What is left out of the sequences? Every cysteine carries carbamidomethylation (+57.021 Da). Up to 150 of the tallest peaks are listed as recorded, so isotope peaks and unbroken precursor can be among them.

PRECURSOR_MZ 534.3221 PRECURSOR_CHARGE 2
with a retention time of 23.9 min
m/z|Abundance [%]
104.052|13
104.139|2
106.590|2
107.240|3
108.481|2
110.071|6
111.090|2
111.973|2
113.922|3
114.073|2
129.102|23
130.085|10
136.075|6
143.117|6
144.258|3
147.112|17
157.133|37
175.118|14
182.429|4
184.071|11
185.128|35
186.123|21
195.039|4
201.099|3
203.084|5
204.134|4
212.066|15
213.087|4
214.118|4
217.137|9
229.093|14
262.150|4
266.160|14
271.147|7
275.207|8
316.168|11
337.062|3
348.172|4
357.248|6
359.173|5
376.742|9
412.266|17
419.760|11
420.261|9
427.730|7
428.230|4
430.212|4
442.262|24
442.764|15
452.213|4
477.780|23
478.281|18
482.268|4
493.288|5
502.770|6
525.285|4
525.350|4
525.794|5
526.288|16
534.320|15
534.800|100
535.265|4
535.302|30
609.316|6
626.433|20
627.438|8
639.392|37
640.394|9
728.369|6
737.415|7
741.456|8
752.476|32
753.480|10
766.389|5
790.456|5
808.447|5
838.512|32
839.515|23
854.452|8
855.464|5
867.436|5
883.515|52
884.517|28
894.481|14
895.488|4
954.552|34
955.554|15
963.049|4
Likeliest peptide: IAMINIHKK, almost certain
Calculated monoisotopic mass: 1066.6321 Da
Intensity explained: 51%
From protein: DNA polymerase I (polA, A5FJH6)
Protein positions: 879-887
Observed mass: 1066.630 Da
Peak annotations:
104.05	immonium M
110.07	immonium H
129.10	y1-H2O
130.09	y1-NH3
147.11	y1
157.13	a2
185.13	b2
203.08	int(AM)
266.16	int(HK)
275.21	y2
316.17	b3
359.17	int(MIN)
376.74	y6(2+)
412.27	y3
430.21	int(AMIN)
442.26	y7(2+)
442.76	y7(2+)+i
477.78	y8(2+)
478.28	y8(2+)+i
493.29	int(NIHK)
525.29	b5-H2O
525.35	y4
534.32	p(2+)
639.39	y5
640.39	y5+i
752.48	y6
753.48	y6+i
883.52	y7
884.52	y7+i
954.55	y8
955.55	y8+i
Likely co-fragmented peptide: NNPDLRPIK (2+, m/z 533.80): b2 229.09, y3 357.25, y5 626.43, y6 741.46, y7 838.51

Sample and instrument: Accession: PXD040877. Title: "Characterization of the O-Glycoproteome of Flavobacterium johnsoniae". The sample was obtained from Flavobacterium johnsoniae UW101. The sample: strain: UW101; extract: SDS-PAGE gel bands, trypsin digest. Proteins were digested with trypsin. Which instrument? Orbitrap Fusion Lumos.